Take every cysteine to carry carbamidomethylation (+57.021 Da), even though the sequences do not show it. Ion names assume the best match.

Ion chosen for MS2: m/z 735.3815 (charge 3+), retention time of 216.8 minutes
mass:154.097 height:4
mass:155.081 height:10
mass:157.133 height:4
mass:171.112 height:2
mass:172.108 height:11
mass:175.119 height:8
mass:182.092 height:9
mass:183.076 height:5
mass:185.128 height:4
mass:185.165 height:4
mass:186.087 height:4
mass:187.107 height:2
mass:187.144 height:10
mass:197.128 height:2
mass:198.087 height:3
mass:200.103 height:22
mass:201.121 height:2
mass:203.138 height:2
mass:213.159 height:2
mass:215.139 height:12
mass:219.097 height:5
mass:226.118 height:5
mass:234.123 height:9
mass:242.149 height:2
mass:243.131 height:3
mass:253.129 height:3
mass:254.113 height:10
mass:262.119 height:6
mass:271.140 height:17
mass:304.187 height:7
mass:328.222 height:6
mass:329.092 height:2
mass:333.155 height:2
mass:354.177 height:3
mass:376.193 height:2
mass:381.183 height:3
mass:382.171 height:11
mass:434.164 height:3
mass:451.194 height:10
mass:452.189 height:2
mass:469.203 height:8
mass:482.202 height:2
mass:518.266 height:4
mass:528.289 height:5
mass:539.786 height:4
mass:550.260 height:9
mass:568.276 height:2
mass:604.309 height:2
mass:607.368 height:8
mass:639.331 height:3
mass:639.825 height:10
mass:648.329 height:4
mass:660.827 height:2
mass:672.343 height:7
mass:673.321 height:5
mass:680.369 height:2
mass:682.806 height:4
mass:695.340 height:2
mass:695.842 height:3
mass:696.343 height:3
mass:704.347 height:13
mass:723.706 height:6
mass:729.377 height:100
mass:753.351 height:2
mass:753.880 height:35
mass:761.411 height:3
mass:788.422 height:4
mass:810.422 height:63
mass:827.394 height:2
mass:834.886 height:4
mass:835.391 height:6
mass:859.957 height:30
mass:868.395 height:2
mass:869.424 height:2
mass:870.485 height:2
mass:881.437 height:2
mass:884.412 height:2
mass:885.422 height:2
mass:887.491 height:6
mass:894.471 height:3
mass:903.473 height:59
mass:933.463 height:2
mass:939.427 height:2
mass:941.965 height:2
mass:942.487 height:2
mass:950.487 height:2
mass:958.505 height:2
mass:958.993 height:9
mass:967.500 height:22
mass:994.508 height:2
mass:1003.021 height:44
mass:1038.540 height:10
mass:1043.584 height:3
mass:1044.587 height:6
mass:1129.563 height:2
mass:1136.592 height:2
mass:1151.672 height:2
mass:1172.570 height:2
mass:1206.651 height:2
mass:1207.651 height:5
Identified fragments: a2+ 172.108, y1+ 175.119, b2-H2O+ 182.092, b2-NH3+ 183.076, int VI-CO 185.165, int SV 187.107, b2+ 200.103, int VI 213.159, b3-H2O+ 253.129, b3-NH3+ 254.113, b3+ 271.140, y4++ 304.187, b4-H2O+ 381.183, b4-NH3+ 382.171, b5-NH3+ 469.203, y8++ 539.786, b6-NH3+ 568.276, y9++ 604.309, y4+ 607.368, y10++ 639.825, b7-H2O+ 680.369, y11-H2O++ 695.340, y11-H2O++ iso1 695.842, y11-H2O++ iso2 696.343, y11++ 704.347, prec-H2O+++ 729.377, y12++ 753.880, y13++ 810.422, y14++ 859.957, y15-H2O++ 894.471, y15++ 903.473, y16-H2O++ 958.505, y16-NH3++ 958.993, y16++ 967.500, y17-NH3++ 994.508, y17++ 1003.021, y18++ 1038.540
Possible sequences: {"QAAQSVIVEAEQEVDRLYR": "99%"}
Modified residues: none | Precursor mass error: -0.3 ppm | Intensity explained: 69% | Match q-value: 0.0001 | Residues whose order the peaks leave open: Q12-D15, R16-Y18

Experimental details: The sample: organism: Synechococcus; treatment: cyanophage infection. Proteins were cut into peptides with trypsin. Mass spectrometer Q Exactive, fragmentation HCD.